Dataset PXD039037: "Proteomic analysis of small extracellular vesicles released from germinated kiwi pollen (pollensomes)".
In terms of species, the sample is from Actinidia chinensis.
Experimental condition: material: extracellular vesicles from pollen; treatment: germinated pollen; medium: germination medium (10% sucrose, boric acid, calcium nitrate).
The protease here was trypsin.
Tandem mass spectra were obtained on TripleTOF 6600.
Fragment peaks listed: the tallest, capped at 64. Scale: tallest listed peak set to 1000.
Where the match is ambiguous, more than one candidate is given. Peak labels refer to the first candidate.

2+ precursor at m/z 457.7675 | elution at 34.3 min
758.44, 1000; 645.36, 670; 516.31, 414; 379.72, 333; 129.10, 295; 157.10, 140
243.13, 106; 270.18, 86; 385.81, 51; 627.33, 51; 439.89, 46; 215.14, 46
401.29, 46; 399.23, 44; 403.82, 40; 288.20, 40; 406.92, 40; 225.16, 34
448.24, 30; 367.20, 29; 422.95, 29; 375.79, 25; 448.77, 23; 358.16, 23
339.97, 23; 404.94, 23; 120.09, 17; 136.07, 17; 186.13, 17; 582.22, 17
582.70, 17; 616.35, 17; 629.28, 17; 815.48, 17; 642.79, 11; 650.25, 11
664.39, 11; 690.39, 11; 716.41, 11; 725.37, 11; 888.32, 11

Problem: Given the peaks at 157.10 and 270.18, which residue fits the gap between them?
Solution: That is a gap of 113.08, so it matches leucine or isoleucine (L/I) (residue mass 113.08).

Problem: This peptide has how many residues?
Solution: 8 residues.

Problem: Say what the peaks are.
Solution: 288.20 [y2 +IR]; 401.29 [y3 +I]; 516.31 [y4 +D]; 645.36 [y5 +E]; 758.44 [y6 +L]; 379.72 [y6++]; 157.10 [b2 +GV]; 270.18 [b3 +L]; 399.23 [b4 +E]; 627.33 [b6 +DI]; 129.10 [a2]; 448.77 [p-H2O++]; 243.13 [int LE]; 358.16 [int LED]

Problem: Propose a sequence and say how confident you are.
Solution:
  GVLEDIIR (99%)